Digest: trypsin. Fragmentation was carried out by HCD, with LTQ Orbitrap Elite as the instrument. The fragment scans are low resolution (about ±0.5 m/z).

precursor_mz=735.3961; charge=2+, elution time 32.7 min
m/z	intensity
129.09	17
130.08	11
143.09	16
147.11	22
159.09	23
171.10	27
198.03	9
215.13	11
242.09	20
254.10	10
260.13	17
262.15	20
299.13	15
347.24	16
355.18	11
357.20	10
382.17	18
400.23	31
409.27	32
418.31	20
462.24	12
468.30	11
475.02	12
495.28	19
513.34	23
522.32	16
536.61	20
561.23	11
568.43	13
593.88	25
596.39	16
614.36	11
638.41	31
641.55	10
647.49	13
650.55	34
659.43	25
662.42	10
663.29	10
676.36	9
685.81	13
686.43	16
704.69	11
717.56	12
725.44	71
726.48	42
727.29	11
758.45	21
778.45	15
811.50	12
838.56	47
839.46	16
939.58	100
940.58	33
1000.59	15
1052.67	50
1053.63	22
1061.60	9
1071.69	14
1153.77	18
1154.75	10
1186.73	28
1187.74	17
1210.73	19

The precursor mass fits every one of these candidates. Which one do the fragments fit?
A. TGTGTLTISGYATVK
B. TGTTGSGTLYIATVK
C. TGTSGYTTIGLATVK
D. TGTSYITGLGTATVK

TGTGTLTISGYATVK, option A.

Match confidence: high, 99%
Annotated peaks:
129.09 → y1-H2O
147.11 → y1
159.09 → b2
242.09 → b3-H2O
260.13 → b3
299.13 → b4-H2O
347.24 → y3
400.23 → b5-H2O
418.31 → y4 or b5
513.34 → b6-H2O
614.36 → b7-H2O
638.41 → y6
725.44 → y7
838.56 → y8
839.46 → y8 iso1
939.58 → y9
940.58 → y9 iso1
1052.67 → y10
1053.63 → y10 iso1
1153.77 → y11
1154.75 → y11 iso1
1210.73 → y12